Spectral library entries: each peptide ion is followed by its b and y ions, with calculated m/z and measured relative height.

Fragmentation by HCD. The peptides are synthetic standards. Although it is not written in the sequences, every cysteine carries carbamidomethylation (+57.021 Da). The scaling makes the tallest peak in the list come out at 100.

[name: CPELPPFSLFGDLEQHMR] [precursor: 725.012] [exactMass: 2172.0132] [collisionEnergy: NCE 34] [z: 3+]
m/e       Height    annotation
=============================
175.119   100       y(1)
258.091   17        b(2)
286.142   15        y(4)^2
387.133   56        b(3)
500.217   13        b(4)
566.764   11        y(9)^2
571.277   16        y(4)
700.320   23        y(5)
813.404   22        y(6)
837.409   69        y(14)^2
841.391   16        b(7)
928.423   33        b(8)
928.431   33        y(7)
985.452   59        y(8)
1041.507  15        b(9)
1132.520  26        y(9)
//

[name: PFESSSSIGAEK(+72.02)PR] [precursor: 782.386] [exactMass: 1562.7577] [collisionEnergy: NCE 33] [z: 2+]
m/e       Height    annotation
=============================
175.119   13        y(1)
245.128   61        b(2)
272.172   25        y(2)
374.171   49        b(3)
461.203   21        b(4)
472.288   22        y(3)
601.330   12        y(4)
672.367   17        y(5)
722.299   5         b(7)
729.389   99        y(6)
842.473   41        y(7)
929.505   39        y(8)
1016.537  54        y(9)
1103.569  59        y(10)
1190.601  100       y(11)
1319.644  96        y(12)
1466.712  26        y(13)
//

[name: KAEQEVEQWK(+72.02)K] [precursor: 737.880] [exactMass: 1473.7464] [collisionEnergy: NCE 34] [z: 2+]
m/e       Height    annotation
=============================
147.113   94        y(1)
200.139   22        b(2)
329.182   12        b(3)
347.229   100       y(2)
533.308   42        y(3)
586.283   15        b(5)
661.367   24        y(4)
685.352   21        b(6)
790.409   40        y(5)
814.394   22        b(7)
889.478   35        y(6)
942.453   59        b(8)
1018.520  35        y(7)
1128.532  35        b(9)
1275.622  46        y(9)
1328.648  17        b(10)
1346.659  40        y(10)
//

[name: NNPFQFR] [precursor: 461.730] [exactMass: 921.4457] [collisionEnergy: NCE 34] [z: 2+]
m/e       Height    annotation
=============================
175.119   21        y(1)
229.093   10        b(2)
322.187   16        y(2)
326.146   1         b(3)
347.687   19        y(5)^2
450.246   36        y(3)
597.314   44        y(4)
694.367   100       y(5)
808.410   2         y(6)
//

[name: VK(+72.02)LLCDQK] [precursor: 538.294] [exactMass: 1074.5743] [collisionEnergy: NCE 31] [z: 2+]
m/e       Height    annotation
=============================
147.113   20        y(1)
263.684   1         b(4)^2
275.171   30        y(2)
275.618   1         y(4)^2
300.192   100       b(2)
390.198   12        y(3)
413.276   25        b(3)
526.360   3         b(4)
686.391   1         b(5)
929.476   1         b(7)
//

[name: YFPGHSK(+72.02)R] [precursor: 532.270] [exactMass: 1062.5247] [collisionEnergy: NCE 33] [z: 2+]
m/e       Height    annotation
=============================
175.119   3         y(1)
300.167   22        y(4)^2
311.139   5         b(2)
328.677   10        y(5)^2
375.235   1         y(2)
377.204   100       y(6)^2
450.738   8         y(7)^2
462.267   10        y(3)
599.326   7         y(4)
656.347   16        y(5)
753.400   72        y(6)
900.469   1         y(7)
//

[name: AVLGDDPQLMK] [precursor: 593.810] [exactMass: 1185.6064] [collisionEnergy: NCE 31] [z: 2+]
m/e       Height    annotation
=============================
147.113   37        y(1)
171.113   100       b(2)
278.153   8         y(2)
284.197   6         b(3)
308.678   1         y(5)^2
341.218   7         b(4)
391.237   8         y(3)
456.245   4         b(5)
508.758   8         y(9)^2
519.296   4         y(4)
571.272   5         b(6)
616.349   71        y(5)
731.376   21        y(6)
796.384   1         b(8)
846.403   18        y(7)
903.424   69        y(8)
909.468   2         b(9)
1016.508  58        y(9)
//

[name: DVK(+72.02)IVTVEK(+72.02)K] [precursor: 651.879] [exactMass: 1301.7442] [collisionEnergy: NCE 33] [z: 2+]
m/e       Height    annotation
=============================
147.113   74        y(1)
215.103   14        b(2)
347.229   42        y(2)
415.219   100       b(3)
476.271   24        y(3)
528.303   14        b(4)
544.832   8         y(8)^2
575.340   15        y(4)
676.388   55        y(5)
775.456   100       y(6)
888.540   60        y(7)
1088.656  21        y(8)
//

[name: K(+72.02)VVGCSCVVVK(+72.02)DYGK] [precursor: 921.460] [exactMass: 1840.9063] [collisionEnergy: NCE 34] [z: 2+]
m/e       Height    annotation
=============================
147.113   13        y(1)
204.134   18        y(2)
300.192   100       b(2)
367.198   36        y(3)
399.260   43        b(3)
456.282   7         b(4)
482.225   37        y(4)
682.341   76        y(5)
703.344   2         b(6)
781.409   64        y(6)
880.477   47        y(7)
979.546   18        y(8)
1641.797  5         y(14)
//